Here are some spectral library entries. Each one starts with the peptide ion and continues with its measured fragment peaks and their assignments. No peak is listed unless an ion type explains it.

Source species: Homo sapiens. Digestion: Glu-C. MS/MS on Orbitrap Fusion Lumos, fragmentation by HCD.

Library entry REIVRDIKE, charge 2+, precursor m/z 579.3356
- 84.045 (19) [imm. E-H2O]
- 84.081 (53) [imm. K-NH3]
- 86.097 (34) [imm. L/I]
- 130.050 (27) [y1-H2O+]
- 148.061 (136) [y1+]
- 242.186 (26) [internal-IK]
- 276.156 (77) [y2+]
- 286.151 (35) [b2+]
- 327.707 (28) [b5++]
- 376.707 (25) [b6-NH3++]
- 385.220 (443) [b6++]
- 389.240 (60) [y3+]
- 441.763 (31) [b7++]
- 497.296 (116) [b8-NH3++]
- 504.266 (31) [y4+]
- 505.809 (999) [b8++]
- 570.330 (131) [p-H2O++]
- 570.823 (845) [p-NH3++]
- 654.406 (20) [b5+]
- 752.406 (168) [b6-NH3+]
- 759.437 (23) [y6+]
- 769.431 (33) [b6+]
- 865.490 (85) [b7-NH3+]
- 872.520 (83) [y7+]
- 983.554 (37) [y8-H2O+]
- 1001.564 (96) [y8+]
Confidence: 0.99

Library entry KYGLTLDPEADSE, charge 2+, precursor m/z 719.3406
- 102.055 (324) [imm. E]
- 130.050 (319) [y1-H2O+]
- 136.076 (709) [imm. Y]
- 148.061 (999) [y1+]
- 217.082 (200) [y2-H2O+]
- 235.093 (785) [y2+]
- 332.110 (113) [y3-H2O+]
- 462.272 (113) [b4+]
- 647.253 (212) [y6+]
- 676.402 (136) [b6+]
- 791.430 (573) [b7+]
- 1017.519 (114) [b9+]
Confidence: 0.99

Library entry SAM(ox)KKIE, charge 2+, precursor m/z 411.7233
- 84.045 (122) [imm. E-H2O]
- 84.081 (378) [imm. K-NH3]
- 86.097 (599) [imm. L/I]
- 102.055 (172) [imm. E]
- 130.050 (157) [y1-H2O+]
- 131.082 (999) [a2+]
- 148.061 (597) [y1+]
- 159.077 (440) [b2+]
- 242.114 (25) [b3-CH4SO+]
- 261.145 (92) [y2+]
- 281.656 (25) [b5++]
- 300.690 (264) [y5-CH4SO++]
- 306.112 (47) [b3+]
- 332.689 (221) [y5++]
- 336.208 (241) [y6-CH4SO++]
- 338.196 (49) [b6++]
- 368.207 (157) [y6++]
- 370.209 (50) [b4-CH4SO+]
- 370.282 (40) [internal-KKI]
- 379.724 (704) [p-CH4SO++]
- 389.240 (192) [y3+]
- 404.233 (70) [internal-M(ox)KK]
- 498.303 (83) [b5-CH4SO+]
- 517.331 (212) [y4+]
- 562.301 (88) [b5+]
- 600.370 (271) [y5-CH4SO+]
- 611.386 (93) [b6-CH4SO+]
- 664.369 (123) [y5+]
- 671.408 (32) [y6-CH4SO+]
- 675.384 (45) [b6+]
Confidence: 0.99

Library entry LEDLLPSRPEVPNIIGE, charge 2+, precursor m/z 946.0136
- 148.060 (81) [y1+]
- 171.113 (35) [internal-IG]
- 183.149 (27) [internal-LP-CO]
- 199.180 (63) [internal-LL-CO]
- 201.123 (88) [internal-DL-CO]
- 205.082 (64) [y2+]
- 211.144 (39) [internal-LP]
- 212.103 (163) [internal-PN]
- 215.139 (91) [a2+]
- 227.175 (85) [internal-LL]
- 228.133 (23) [internal-NI]
- 229.118 (96) [internal-DL]
- 243.134 (83) [b2+]
- 245.077 (28) [internal-ED]
- 318.166 (59) [y3+]
- 325.187 (222) [internal-PNI]
- 341.195 (24) [internal-PSR]
- 342.202 (78) [internal-DLL]
- 358.161 (479) [b3+]
- 438.271 (66) [internal-PNII]
- 443.250 (150) [a4+]
- 471.245 (346) [b4+]
- 556.335 (151) [a5+]
- 567.285 (29) [internal-PSRPE]
- 584.329 (178) [b5+]
- 642.347 (139) [y6+]
- 666.360 (76) [internal-PSRPEV]
- 730.892 (104) [b13++]
- 787.432 (62) [b14++]
- 924.513 (74) [b8+]
- 1122.617 (35) [a10+]
- 1150.611 (215) [b10+]
- 1210.644 (41) [y11+]
- 1221.678 (70) [a11+]
- 1249.678 (464) [b11+]
- 1290.667 (34) [y12-NH3+]
- 1307.695 (999) [y12+]
- 1420.776 (116) [y13+]
- 1460.771 (184) [b13+]
- 1545.862 (82) [a14+]
- 1573.860 (126) [b14+]
Confidence: 0.99

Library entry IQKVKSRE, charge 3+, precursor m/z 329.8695
- 84.045 (49) [imm. E-H2O]
- 84.081 (202) [imm. K-NH3]
- 86.097 (999) [imm. L/I]
- 101.071 (34) [imm. Q]
- 102.055 (25) [imm. E]
- 112.087 (13) [imm. R-NH3]
- 148.061 (11) [y1+]
- 225.124 (10) [b2-NH3+]
- 228.172 (33) [internal-KV]
- 244.142 (16) [internal-SR]
- 251.636 (13) [y4-NH3++]
- 260.149 (11) [y4++]
- 287.136 (15) [y2-NH3+]
- 304.163 (29) [y2+]
- 309.684 (15) [y5++]
- 356.230 (19) [internal-QKV]
- 364.728 (120) [y6-H2O++]
- 372.237 (22) [internal-KSR]
- 373.185 (12) [y3-H2O+]
- 373.732 (56) [y6++]
- 374.169 (13) [y3-NH3+]
- 391.196 (243) [y3+]
- 428.756 (234) [y7-H2O++]
- 429.250 (267) [y7-NH3++]
- 437.761 (14) [y7++]
- 471.306 (17) [internal-VKSR]
- 501.280 (14) [y4-H2O+]
- 502.265 (35) [y4-NH3+]
- 519.291 (311) [y4+]
- 600.349 (10) [y5-H2O+]
- 601.334 (32) [y5-NH3+]
- 618.360 (343) [y5+]
- 746.455 (20) [y6+]
Confidence: 0.99

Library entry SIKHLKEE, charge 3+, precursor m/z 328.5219
- 84.044 (437) [imm. E-H2O]
- 84.081 (999) [imm. K-NH3]
- 86.097 (594) [imm. L/I]
- 102.055 (330) [imm. E]
- 110.071 (427) [imm. H]
- 130.050 (188) [y1-H2O+]
- 148.061 (200) [y1+]
- 173.129 (854) [a2+]
- 259.093 (105) [y2-H2O+]
- 405.199 (167) [y3+]
- 448.268 (84) [b4-H2O+]
- 518.283 (81) [y4+]
- 655.343 (100) [y5+]
Confidence: 0.99